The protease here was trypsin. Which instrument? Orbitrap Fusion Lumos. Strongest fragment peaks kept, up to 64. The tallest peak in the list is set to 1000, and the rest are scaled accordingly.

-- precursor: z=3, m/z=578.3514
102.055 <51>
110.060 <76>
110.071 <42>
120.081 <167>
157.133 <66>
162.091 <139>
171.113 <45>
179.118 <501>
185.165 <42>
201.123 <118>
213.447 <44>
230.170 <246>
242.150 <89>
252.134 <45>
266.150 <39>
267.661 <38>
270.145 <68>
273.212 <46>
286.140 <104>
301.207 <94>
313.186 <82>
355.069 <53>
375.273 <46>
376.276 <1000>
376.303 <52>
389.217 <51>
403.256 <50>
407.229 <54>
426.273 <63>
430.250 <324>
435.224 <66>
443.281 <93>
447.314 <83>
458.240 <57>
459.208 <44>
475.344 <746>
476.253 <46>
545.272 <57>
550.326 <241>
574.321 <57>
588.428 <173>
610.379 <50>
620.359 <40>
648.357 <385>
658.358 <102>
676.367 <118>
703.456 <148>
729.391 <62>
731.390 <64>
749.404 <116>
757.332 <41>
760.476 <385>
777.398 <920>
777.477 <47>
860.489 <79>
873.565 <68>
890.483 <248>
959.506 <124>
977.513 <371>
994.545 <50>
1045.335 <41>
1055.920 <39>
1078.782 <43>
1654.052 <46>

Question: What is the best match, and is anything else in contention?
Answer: LSSFIGAIAIGDLVK(tmt) - 0.99

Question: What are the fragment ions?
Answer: {"376.276": "y1+", "475.344": "y2+", "760.476": "y5+", "230.170": "tag ion", "588.428": "y3+", "120.081": "imm. F", "703.456": "y4+", "201.123": "b2+", "676.367": "b7+", "286.140": "internal IGD", "658.358": "b7-H2O+", "242.150": "internal IGA", "313.186": "internal GAIA", "860.489": "b9+", "270.145": "b3-H2O+", "873.565": "y6+", "435.224": "b4+", "407.229": "a4+", "389.217": "internal FIGA"}

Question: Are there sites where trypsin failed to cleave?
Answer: None.

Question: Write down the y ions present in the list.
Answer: y1, y2, y3, y4, y5 and y6.

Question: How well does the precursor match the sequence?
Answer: Taking 578.3519 as the calculated m/z, the error equals -0.8 ppm.